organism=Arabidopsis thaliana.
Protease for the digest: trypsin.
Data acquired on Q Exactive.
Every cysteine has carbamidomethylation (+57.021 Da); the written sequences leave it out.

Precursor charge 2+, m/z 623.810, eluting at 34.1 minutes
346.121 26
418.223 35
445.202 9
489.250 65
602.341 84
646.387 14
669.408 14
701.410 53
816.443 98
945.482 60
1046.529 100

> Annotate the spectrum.
418.223  y3
602.341  y5
701.410  y6
816.443  y7
945.482  y8
1046.529  y9

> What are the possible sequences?
1. AETEDVIAGWR - 99%

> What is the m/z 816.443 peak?
Assignment for m/z 816.443: y7, i.e. the last 7 residues (DVIAGWR), charge 1+.

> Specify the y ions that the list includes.
y3, y5, y6, y7, y8 and y9.